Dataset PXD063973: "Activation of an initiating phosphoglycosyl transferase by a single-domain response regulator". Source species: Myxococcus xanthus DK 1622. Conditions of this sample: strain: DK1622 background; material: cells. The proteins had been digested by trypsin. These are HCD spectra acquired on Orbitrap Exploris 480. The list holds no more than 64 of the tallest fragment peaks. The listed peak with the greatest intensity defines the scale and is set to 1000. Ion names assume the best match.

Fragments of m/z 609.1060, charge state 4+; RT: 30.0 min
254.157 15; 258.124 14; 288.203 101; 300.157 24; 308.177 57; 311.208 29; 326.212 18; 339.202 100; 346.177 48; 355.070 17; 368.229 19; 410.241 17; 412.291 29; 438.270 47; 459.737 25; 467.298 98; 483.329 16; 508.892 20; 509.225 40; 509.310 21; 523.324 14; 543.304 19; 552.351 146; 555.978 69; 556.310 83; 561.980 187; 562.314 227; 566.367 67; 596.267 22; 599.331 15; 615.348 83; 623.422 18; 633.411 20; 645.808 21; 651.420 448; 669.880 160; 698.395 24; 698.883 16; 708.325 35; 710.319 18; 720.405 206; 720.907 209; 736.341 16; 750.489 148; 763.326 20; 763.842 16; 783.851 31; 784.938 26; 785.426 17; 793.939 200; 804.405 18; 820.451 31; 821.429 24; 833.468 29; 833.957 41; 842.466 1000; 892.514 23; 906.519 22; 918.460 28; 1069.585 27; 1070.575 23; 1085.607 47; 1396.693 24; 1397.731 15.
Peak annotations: {"y14 2+": 842.47, "b7": 651.42, "y14 3+ isotope": 562.31, "y12 2+ isotope": 720.91, "y12 2+": 720.41, "y13 2+": 793.94, "y14 3+": 561.98, "y11 2+": 669.88, "b8": 750.49, "b6": 552.35, "y2": 288.20, "PAAV internal": 339.20, "y5": 615.35, "y5 2+": 308.18, "PFT internal": 346.18, "PAAVV internal": 438.27, "y9": 1085.61, "y14-NH3 2+": 833.96, "y13-H2O 2+": 784.94, "b7-H2O": 633.41, "y9 2+": 543.30, "KPAA internal": 368.23, "b7 2+": 326.21, "a7": 623.42, "y13-NH3 2+": 785.43, "PFTPR internal": 599.33}
Ranked matches:
#1 ALKPAAVVPFTPRPPLYPTELR: strong
Mods: none
Formula: C116H185N29O28
Explained intensity: 77%
Backbone bonds with an ion: 9 of 21
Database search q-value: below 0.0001
From protein: Sarcosine oxidase, beta subunit family protein (MXAN_3963, Q1D5D0)
Species: Myxococcus xanthus